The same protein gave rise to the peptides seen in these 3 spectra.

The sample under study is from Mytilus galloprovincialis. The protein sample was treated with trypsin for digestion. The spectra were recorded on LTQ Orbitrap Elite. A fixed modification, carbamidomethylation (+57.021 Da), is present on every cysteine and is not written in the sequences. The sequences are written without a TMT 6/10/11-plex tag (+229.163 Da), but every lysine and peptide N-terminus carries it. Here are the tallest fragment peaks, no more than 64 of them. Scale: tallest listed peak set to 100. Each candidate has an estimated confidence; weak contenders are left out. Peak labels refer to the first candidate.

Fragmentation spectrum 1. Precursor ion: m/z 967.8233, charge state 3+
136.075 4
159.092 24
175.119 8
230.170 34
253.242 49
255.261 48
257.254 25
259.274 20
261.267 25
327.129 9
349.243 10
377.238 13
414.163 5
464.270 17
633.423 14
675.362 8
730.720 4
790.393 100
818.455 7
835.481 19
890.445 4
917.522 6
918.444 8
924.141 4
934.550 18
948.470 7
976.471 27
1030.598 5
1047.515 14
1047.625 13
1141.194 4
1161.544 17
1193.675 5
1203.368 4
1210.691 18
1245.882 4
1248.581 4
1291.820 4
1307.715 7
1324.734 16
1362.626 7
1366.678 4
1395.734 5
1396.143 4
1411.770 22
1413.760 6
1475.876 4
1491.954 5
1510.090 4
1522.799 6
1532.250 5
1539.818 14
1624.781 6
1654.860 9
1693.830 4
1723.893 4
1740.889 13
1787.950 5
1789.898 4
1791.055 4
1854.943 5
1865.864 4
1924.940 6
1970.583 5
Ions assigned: 136.075 imm. Y, 159.092 imm. W, 175.119 y1, 230.170 cleaved tag, 327.129 internal PND, 349.243 a1, 377.238 b1, 414.163 internal SPND, 464.270 b2, 633.423 y3, 675.362 b4, 790.393 b5, 818.455 y5-NH3, 835.481 y5, 917.522 y6-NH3, 934.550 y6, 948.470 a6, 976.471 b6, 1030.598 y7-NH3, 1047.515 b7, 1047.625 y7, 1161.544 b8, 1193.675 y8-NH3, 1210.691 y8, 1248.581 b9, 1307.715 y9-NH3, 1324.734 y9, 1362.626 b10, 1411.770 y10, 1522.799 y11-NH3, 1539.818 y11, 1723.893 y13-NH3, 1740.889 y13, 1854.943 y14
Proposed sequence: FSPNDWANSNQSNYLVSDKTR, probability 99%

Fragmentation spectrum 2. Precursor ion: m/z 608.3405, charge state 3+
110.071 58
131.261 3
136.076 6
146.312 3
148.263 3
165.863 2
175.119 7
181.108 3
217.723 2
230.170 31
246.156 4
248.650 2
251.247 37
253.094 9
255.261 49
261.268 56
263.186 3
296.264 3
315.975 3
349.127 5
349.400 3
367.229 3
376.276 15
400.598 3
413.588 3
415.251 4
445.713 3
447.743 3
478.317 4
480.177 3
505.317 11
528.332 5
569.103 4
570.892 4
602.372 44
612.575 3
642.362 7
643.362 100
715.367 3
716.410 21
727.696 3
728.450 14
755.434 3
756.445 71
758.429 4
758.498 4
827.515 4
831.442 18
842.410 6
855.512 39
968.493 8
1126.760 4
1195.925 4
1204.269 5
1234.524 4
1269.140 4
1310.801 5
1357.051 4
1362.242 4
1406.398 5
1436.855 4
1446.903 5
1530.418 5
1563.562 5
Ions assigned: 110.071 imm. H, 230.170 cleaved tag, 253.094 internal HD, 376.276 y1, 415.251 b2, 505.317 y2, 528.332 b3, 602.372 y3, 643.362 b4, 715.367 b11-H2O++, 716.410 y4, 728.450 a5, 756.445 b5, 827.515 a6, 831.442 y5, 855.512 b6, 968.493 y6
Proposed sequence: QGIDLVHDNPEK, probability 99%

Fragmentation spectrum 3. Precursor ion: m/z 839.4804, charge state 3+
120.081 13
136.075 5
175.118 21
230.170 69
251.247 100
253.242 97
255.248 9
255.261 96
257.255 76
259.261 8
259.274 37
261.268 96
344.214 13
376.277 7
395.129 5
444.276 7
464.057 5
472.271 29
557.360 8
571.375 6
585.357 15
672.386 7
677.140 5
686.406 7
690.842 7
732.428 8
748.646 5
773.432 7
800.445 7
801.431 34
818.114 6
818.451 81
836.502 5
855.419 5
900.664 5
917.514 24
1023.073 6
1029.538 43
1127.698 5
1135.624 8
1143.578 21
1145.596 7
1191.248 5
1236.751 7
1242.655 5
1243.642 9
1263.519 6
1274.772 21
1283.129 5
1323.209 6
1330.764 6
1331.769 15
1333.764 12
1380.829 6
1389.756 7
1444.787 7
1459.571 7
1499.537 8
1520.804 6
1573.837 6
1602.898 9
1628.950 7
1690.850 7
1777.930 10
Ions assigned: 120.081 imm. F, 175.118 y1, 230.170 cleaved tag, 344.214 b1, 444.276 a2, 472.271 b2, 557.360 a3, 571.375 internal NVK, 585.357 b3, 672.386 b4, 686.406 internal DNVK, 773.432 a5, 800.445 b10++, 801.431 b5, 818.451 y8, 917.514 y9, 1023.073 y17++, 1029.538 b7, 1143.578 b8, 1242.655 b9, 1274.772 y10, 1602.898 y13
Proposed sequence: NQLSELDNVKVPSVFAAAR, probability 99%

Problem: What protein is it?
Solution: Tektin (MGAL_10B026084, A0A8B6GHQ1).

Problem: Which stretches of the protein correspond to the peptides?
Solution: NQLSELDNVKVPSVFAAAR (121-139), FSPNDWANSNQSNYLVSDKTR (146-166), QGIDLVHDNPEK (258-269).

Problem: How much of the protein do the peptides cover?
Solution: Of 541 residues, they cover 52 (10%).